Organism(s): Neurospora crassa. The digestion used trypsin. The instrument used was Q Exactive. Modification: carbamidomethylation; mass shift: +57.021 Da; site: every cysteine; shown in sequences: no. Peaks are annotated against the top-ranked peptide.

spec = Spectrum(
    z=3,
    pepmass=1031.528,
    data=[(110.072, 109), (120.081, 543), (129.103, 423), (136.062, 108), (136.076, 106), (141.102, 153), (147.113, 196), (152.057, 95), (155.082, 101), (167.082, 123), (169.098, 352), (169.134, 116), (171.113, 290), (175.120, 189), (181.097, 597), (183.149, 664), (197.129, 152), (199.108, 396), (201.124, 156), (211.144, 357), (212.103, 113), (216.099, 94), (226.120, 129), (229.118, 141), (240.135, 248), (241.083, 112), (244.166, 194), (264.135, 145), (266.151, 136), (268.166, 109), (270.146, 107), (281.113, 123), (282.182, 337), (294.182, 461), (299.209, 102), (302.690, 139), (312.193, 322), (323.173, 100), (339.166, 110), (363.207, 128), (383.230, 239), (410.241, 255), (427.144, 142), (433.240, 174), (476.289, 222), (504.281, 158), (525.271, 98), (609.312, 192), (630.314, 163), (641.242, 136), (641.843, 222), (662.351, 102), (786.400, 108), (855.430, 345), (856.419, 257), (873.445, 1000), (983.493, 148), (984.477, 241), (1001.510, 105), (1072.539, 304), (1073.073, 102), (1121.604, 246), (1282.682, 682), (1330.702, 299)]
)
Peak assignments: 147.113 -> y1 +K, 433.240 -> y4 +TNA, 504.281 -> y5 +A, 662.351 -> y7 +SA, 873.445 -> y9 +PN, 1001.510 -> y10 +Q, 1072.539 -> y11 +A, 1282.682 -> y13 +PI, 641.843 -> y13^2, 630.314 -> b6, 786.400 -> b8 +GV, 129.103 -> y1-H2O, 201.124 -> y2-NH3, 856.419 -> y9-NH3, 983.493 -> y10-H2O, 984.477 -> y10-NH3, 240.135 -> b2-H2O, 855.430 -> b9-H3PO4, 525.271 -> b11-H3PO4^2, 609.312 -> b13-H3PO4^2, 1330.702 -> b14-H3PO4, 266.151 -> int. PPA, 282.182 -> int. PAL, 294.182 -> int. LPT-H2O, 312.193 -> int. LPT, 383.230 -> int. ALPT, 410.241 -> int. PIAQ, 476.289 -> int. PPPAL
Putative peptide: KEATEAGVS(ph)PPPALPTLAPIAQPNSAATNAK
Probability: 90%
Formula: C132H219N36O47P
Monoisotopic mass: 3091.5591 Da
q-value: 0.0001
Taxon: Neurospora crassa
Precursor neutral mass: 3091.562 Da
Order not fixed by the main ion series: K1-A6, G7-V8, S9-A18, P19-I20, P23-N24, S25-A26, T28-A30